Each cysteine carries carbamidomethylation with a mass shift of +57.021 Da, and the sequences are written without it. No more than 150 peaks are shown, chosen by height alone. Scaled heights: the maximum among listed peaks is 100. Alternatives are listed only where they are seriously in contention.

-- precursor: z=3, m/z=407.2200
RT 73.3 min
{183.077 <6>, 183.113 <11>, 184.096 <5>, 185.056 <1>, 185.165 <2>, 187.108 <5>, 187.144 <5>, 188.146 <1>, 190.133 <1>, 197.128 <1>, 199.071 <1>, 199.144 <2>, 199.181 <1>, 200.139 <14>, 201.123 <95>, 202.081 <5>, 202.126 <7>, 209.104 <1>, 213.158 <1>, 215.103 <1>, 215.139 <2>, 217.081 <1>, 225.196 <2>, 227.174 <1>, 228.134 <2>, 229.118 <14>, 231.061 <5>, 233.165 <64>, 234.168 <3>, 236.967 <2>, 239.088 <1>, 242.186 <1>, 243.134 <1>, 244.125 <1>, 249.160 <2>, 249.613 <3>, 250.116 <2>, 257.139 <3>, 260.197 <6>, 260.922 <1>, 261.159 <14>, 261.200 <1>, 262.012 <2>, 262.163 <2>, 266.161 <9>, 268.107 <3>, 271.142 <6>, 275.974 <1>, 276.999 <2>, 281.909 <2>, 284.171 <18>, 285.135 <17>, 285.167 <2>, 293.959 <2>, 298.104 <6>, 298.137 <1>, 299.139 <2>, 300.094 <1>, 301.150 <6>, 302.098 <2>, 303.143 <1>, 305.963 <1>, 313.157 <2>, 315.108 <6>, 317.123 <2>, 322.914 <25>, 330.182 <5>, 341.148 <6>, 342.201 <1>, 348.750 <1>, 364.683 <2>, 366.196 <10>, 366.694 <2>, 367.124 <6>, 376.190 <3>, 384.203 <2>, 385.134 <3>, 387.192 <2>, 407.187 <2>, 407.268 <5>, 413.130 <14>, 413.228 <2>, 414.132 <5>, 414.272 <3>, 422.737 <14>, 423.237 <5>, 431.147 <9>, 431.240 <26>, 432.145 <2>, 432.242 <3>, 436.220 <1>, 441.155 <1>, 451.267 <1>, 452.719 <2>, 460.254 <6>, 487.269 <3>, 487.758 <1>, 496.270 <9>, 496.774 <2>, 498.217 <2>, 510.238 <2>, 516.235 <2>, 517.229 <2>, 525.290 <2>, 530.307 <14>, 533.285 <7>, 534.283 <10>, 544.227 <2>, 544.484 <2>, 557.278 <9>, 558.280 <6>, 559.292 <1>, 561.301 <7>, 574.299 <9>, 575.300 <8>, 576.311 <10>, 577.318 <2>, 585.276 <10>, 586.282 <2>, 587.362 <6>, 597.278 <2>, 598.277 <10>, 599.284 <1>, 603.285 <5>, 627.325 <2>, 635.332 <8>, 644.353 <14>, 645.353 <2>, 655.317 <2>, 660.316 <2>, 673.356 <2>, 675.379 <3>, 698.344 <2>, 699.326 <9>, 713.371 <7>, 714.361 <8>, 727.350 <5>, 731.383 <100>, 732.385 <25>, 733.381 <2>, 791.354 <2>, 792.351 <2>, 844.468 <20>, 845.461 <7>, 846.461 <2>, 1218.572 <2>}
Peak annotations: y(6) (731.383); a(2) (201.123); int LF-CO (233.165); y(3) (431.240); y(6) isotope (732.385); y(7) (844.468); y(2) (284.171); int FH (285.135); y(4) (530.307); y(5) (644.353); b(2) (229.118); y(7)++ (422.737); int LF (261.159); y(6)++ (366.196); y(8)++ (496.270); y(2)-H2O (266.161); y(6)-NH3 (714.361); y(6)-H2O (713.371); a(2) isotope (202.126); int SNV (301.150); int SN (202.081); y(7)++ isotope (423.237); int LF-CO isotope (234.168); b(3) (376.190); y(3) isotope (432.242); int FH-CO (257.139); y(8)-H2O++ (487.269); y(5) isotope (645.353); y(3)-H2O (413.228); int VFH (384.203); y(5)-NH3 (627.325); y(8)++ isotope (496.774); y(6)++ isotope (366.694); int LF isotope (262.163); y(8)-NH3++ (487.758)
Suggested sequence: N(+0.98)LFLSNVFHK (confident, 99%)
Theoretical neutral mass: 1218.6397 Da
Share of listed intensity explained: 56%
Cleavages seen: 7 of 9
Protein match: Serpin B10 (SERPINB10, P48595)
Residues: 330-339
Neutral mass: 1218.638 Da
Stretches of unproven order: N1-L2, H9-K10

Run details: Derived from Homo sapiens. Recorded for this sample: material: exosomes (extracellular vesicles) from AML blasts; clinical group: acute myeloid leukemia; method: LC-MS/MS, Q Exactive. Protein cleavage by trypsin. Which fragmentation method? HCD.